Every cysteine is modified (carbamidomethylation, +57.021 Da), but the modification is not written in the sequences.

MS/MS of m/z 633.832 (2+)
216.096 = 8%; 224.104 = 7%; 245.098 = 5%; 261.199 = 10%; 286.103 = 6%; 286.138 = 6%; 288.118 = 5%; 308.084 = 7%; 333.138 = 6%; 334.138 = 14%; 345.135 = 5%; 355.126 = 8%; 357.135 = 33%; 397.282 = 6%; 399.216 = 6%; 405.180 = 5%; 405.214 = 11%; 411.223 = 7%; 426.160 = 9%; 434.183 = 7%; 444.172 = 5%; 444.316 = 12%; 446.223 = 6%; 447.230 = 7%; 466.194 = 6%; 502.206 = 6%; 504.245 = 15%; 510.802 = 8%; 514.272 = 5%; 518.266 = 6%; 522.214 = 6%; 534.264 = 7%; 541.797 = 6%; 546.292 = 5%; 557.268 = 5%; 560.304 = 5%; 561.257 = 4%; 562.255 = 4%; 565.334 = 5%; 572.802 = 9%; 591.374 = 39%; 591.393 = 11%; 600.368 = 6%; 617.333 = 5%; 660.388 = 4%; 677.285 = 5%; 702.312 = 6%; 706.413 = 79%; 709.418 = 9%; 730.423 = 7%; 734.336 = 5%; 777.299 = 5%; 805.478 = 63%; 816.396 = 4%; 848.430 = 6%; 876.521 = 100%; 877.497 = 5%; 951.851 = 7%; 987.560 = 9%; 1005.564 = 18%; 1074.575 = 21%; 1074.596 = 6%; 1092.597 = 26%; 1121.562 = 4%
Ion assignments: 876.52 is y(8), 706.41 is y(6), 805.48 is y(7), 1092.60 is y(10), 1074.58 is y(10)-H2O, 1005.56 is y(9), 334.14 is int(DFA), 444.32 is y(4), 591.39 is y(5), 987.56 is y(9)-H2O, 288.12 is int(SEA), 444.17 is b(5)-H2O, 561.26 is b(6)
Putative peptide: SSSEAVDFALLK (confidence 0.99)
Modified residues: none
Elemental formula: C56H91N13O20
Backbone bonds with an ion: 7 of 11
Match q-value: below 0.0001

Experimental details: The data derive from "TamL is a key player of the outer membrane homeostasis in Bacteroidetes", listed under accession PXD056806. Sample from Flavobacterium johnsoniae. The sample: medium: CYE medium. Protease used: trypsin. Acquired on timsTOF Pro.